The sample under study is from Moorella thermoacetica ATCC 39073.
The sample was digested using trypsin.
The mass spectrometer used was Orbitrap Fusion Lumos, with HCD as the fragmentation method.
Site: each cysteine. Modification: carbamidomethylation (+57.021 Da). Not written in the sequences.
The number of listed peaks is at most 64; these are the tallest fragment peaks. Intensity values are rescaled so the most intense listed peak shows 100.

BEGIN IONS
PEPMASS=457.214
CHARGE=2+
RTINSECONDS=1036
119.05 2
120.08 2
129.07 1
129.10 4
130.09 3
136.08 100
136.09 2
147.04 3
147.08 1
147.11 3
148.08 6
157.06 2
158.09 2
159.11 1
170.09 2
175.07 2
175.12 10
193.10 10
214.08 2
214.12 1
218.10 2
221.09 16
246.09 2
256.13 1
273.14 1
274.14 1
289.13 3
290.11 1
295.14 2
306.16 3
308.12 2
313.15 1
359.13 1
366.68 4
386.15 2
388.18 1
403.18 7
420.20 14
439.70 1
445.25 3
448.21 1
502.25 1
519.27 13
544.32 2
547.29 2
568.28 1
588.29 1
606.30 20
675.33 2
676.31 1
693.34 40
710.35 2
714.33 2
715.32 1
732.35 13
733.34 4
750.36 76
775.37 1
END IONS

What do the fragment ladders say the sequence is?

The precursor at m/z 457.214, charge 2+, has a neutral mass of 912.413 Da.

The y series is read from the C-terminus and starts from water plus a proton (19.018):
y1 175.12: +156.10 = R
y2 306.16: +131.04 = M
y3 420.20: +114.04 = N
y4 519.27: +99.07 = V
y5 606.30: +87.03 = S
y6 693.34: +87.04 = S
y7 750.36: +57.02 = G
Mass difference, last y ion to MH+: 163.06 = Y

b ladder from the N-terminus, baseline proton = 1.007:
b2 221.09: +220.08 = perhaps G + Y (order unknown)
b3 308.12: +87.03 = S

Matched peptide: YGSSVNMR. Calculated mass: 912.412 Da.

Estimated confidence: confident, 99%
Annotation:
m/z 175.12: y1
m/z 306.16: y2
m/z 420.20: y3
m/z 519.27: y4
m/z 606.30: y5
m/z 693.34: y6
m/z 750.36: y7
m/z 221.09: b2
m/z 308.12: b3
m/z 158.09: y1-NH3
m/z 289.13: y2-NH3
m/z 403.18: y3-NH3
m/z 502.25: y4-NH3
m/z 588.29: y5-H2O
m/z 295.14: y5-NH3²⁺
m/z 675.33: y6-H2O
m/z 676.31: y6-NH3
m/z 732.35: y7-H2O
m/z 733.34: y7-NH3
m/z 366.68: y7-H2O²⁺
m/z 290.11: b3-H2O
m/z 193.10: a2
m/z 448.21: p-H2O²⁺
m/z 147.08: int. SS-CO
m/z 157.06: int. SS-H2O
m/z 175.07: int. SS
m/z 214.12: int. VN
m/z 218.10: int. NM-CO
m/z 246.09: int. NM
m/z 256.13: int. SSV-H2O
m/z 274.14: int. SSV
m/z 388.18: int. SSVN
m/z 136.08: immonium Y